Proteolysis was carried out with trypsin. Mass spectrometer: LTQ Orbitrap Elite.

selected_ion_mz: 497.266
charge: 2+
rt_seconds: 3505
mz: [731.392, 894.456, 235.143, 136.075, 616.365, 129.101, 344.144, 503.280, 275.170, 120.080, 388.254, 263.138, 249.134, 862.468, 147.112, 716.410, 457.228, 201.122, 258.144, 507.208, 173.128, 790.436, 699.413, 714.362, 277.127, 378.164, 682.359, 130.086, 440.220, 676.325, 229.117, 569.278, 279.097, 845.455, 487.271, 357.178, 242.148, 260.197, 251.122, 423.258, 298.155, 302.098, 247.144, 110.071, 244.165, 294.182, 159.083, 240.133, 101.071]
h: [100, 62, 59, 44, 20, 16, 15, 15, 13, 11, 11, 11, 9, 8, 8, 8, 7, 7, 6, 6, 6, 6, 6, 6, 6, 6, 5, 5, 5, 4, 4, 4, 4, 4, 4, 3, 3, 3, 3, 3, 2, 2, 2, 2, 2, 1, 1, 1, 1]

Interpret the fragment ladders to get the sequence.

Precursor m/z 497.266, charge 2+, neutral mass 992.517 Da.

Starting from water plus a proton (19.018), the y series reads from the C-terminus:
y1 147.112: +128.094 = K
y2 275.170: +128.058 = Q
y3 388.254: +113.084 = L/I
y4 503.280: +115.026 = D
y5 616.365: +113.085 = L/I
y6 731.392: +115.027 = D
y7 894.456: +163.064 = Y
Between the last y ion and the whole peptide (MH+): 99.07 = V

b ions: N-terminus first, starting mass one proton (1.007):
b2 263.138: +262.131 = a mass that would fit V + Y
b3 378.164: +115.026 = D

Record: peptide VYDIDLQK, matched; mass 992.518 Da, calculated. The steps do not tell L from I, so the letters chosen there are not shown by the ladders.

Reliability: secure
Explained peaks: 147.11 is y1+, 275.17 is y2+, 388.25 is y3+, 503.28 is y4+, 616.37 is y5+, 731.39 is y6+, 894.46 is y7+, 263.14 is b2+, 378.16 is b3+, 129.10 is y1-H2O+, 130.09 is y1-NH3+, 258.14 is y2-NH3+, 714.36 is y6-NH3+, 235.14 is a2+, 201.12 is internal-DI-CO, 229.12 is internal-DI, 242.15 is internal-LQ, 279.10 is internal-YD, 344.14 is internal-DID, 357.18 is internal-DLQ, 457.23 is internal-DIDL, 507.21 is internal-YDID, 101.07 is Imm-Q, 136.08 is Imm-Y